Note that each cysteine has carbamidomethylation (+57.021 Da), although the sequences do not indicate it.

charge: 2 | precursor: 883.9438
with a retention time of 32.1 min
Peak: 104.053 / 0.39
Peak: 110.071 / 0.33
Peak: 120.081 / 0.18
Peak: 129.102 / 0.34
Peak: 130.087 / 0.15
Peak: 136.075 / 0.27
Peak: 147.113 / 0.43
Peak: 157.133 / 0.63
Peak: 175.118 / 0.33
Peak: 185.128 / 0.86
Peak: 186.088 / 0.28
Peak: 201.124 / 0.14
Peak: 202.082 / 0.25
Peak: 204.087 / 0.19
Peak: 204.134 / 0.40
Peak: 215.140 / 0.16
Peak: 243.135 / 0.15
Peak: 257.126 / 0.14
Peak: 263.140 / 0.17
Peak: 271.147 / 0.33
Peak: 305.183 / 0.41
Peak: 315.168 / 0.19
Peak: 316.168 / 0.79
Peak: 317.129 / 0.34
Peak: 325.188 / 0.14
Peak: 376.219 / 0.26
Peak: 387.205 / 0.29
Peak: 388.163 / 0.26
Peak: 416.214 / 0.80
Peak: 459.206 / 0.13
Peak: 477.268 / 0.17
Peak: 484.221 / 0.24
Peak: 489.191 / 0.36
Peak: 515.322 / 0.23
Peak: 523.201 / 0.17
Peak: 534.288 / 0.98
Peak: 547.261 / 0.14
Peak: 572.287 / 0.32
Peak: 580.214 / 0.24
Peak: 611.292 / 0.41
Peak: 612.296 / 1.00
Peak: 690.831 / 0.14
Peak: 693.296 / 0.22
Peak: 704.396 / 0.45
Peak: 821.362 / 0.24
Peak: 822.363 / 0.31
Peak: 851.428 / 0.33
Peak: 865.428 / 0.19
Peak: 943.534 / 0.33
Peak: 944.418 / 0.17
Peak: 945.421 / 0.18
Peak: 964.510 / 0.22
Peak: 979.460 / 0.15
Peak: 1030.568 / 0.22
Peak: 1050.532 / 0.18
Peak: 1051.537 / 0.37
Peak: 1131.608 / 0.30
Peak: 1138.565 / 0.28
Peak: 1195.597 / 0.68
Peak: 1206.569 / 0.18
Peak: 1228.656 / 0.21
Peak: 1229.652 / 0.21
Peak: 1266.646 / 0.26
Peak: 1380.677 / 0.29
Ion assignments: 534.288 y6, 185.128 b2, 316.168 b3, 1195.597 y13, 157.133 a2, 704.396 y8, 147.113 y1, 611.292 b7-H2O, 305.183 y3, 204.134 y2, 104.053 imm(M), 1051.537 y11, 317.129 int. MAN, 129.102 y1-H2O, 851.428 y9, 572.287 b6, 1380.677 y15, 387.205 b4, 1138.565 y12, 186.088 int. AN, 376.219 y4, 388.163 int. MANA, 1266.646 y14, 484.221 b5-NH3, 964.510 y10, 477.268 y5, 130.087 y1-NH3, 257.126 int. ANA, 201.124 int. SL
Match: AIMANAGSSLM(+15.99)GIGTATGK
Probability correct: 99%
Not ruled out: none
Modifications: oxidation on M11 | Molecular formula: C72H127N21O26S2 | Calculated monoisotopic mass: 1765.8703 Da | Precursor error: +1.6 ppm | Intensity explained: 55% | Bond coverage: 16 of 18 | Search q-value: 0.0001 | Residues the ladder does not order: A1-I2, G12-I13

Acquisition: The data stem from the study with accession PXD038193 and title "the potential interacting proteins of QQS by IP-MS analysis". Source species: Arabidopsis thaliana. Recorded for this sample: material: anthers; time: flower stage 12-15; genotype: wild type; extract: anti-FLAG immunoprecipitation. Enzyme used for proteolysis: trypsin. MS2 spectra: HCD, acquired on LTQ.